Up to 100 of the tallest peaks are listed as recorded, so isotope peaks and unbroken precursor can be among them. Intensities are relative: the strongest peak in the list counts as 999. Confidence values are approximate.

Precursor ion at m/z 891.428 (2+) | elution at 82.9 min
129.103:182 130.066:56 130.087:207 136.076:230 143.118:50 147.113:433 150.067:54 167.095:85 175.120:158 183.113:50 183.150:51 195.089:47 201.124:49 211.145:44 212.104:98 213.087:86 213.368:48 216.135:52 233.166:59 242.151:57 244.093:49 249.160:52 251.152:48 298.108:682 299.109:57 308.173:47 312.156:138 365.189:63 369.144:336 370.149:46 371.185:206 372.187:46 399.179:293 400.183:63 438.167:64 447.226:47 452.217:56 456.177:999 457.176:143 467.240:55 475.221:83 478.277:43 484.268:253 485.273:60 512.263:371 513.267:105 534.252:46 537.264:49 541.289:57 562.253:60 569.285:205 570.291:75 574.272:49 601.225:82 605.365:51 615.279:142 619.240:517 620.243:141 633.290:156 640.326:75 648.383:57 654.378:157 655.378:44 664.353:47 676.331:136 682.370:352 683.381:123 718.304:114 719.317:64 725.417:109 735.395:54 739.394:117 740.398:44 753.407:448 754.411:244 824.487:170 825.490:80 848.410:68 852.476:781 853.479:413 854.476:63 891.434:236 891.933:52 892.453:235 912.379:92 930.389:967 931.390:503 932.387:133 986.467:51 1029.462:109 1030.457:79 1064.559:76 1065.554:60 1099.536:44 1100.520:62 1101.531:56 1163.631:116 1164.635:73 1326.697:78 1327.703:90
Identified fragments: y1-H2O (129.103) | y1-NH3 (130.087) | Y immonium (136.076) | y1 (147.113) | GH-CO internal (167.095) | GH internal (195.089) | PD internal (213.087) | GIA internal (242.151) | HI internal (251.152) | y2 (298.108) | y2 13C (299.109) | GHI internal (308.173) | VPD internal (312.156) | y3 (369.144) | y3 13C (370.149) | a4 (371.185) | a4 13C (372.187) | b4 (399.179) | b4 13C (400.183) | y4-H2O (438.167) | y4 (456.177) | y4 13C (457.176) | PDVY internal (475.221) | a5 (484.268) | a5 13C (485.273) | b5 (512.263) | b5 13C (513.267) | a6 (541.289) | PDVYS internal (562.253) | b6 (569.285) | b6 13C (570.291) | y5-H2O (601.225) | y5 (619.240) | y5 13C (620.243) | PDVYSA internal (633.290) | a7 (654.378) | a7 13C (655.378) | b7-H2O (664.353) | b7 (682.370) | y6 (718.304) | a8 (725.417) | b8-H2O (735.395) | b8 (753.407) | b8 13C (754.411) | b9 (852.476) | b9 13C (853.479) | b9 13C2 (854.476) | p(2+) (891.434) | p(2+) 13C (891.933) | y8-H2O (912.379) | y8 (930.389) | y8 13C (931.390) | y8 13C2 (932.387) | y9 (1029.462) | y9 13C (1030.457) | b11 (1064.559) | b11 13C (1065.554) | b12 (1163.631) | b12 13C (1164.635) | b13 (1326.697) | b13 13C (1327.703)
Interpretation: GFGHIGIAVPDVYSAC(+47.98)K, probability 90%
Modified residues: trioxidation on C16; Monoisotopic mass: 1780.8454 Da; Backbone bonds with an ion: 12 of 16

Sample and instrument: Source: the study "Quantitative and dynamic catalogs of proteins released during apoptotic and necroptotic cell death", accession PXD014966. The sample under study is from Homo sapiens. Recorded for this sample: time: 7 h; method: label-free. The enzyme used for digestion was trypsin. The method of fragmentation was HCD.